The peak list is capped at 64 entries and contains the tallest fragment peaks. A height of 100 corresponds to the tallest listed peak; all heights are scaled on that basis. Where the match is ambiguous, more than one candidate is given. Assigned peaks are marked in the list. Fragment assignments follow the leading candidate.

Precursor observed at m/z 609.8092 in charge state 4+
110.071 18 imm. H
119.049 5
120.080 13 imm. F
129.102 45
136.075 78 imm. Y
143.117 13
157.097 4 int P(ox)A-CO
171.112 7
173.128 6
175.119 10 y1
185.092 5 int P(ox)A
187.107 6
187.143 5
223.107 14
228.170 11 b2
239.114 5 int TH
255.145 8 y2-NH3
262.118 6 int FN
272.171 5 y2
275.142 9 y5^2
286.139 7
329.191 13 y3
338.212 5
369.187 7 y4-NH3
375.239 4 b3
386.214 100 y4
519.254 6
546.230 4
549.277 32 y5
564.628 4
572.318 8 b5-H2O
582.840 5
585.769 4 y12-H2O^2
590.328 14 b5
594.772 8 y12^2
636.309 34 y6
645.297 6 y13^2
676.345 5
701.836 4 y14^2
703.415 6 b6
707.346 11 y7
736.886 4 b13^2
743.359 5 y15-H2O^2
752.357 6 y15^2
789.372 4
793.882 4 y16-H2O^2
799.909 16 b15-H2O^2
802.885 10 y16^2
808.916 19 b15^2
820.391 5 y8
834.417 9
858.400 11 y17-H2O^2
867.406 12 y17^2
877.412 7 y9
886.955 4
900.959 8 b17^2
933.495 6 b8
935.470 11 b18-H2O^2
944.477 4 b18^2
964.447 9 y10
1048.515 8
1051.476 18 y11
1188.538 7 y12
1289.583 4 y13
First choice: VKFNTIETTLTHSSGP(ox)ASYGGPR
Match confidence: 90%
Calculated mass: 2435.2081 Da; Mass error: -0.2 ppm; Cleavages seen: 20 of 22; Precursor neutral mass: 2435.208 Da

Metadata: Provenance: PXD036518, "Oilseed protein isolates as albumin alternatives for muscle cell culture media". Conditions of this sample: organism: Brassica napus; material: rapeseed protein isolate; extract: alkaline extraction, acid precipitation, soluble at pH 7.2, ultrafiltration 3 kDa. Proteolysis: trypsin. Fragment spectra were generated by HCD and measured on Orbitrap Exploris 480.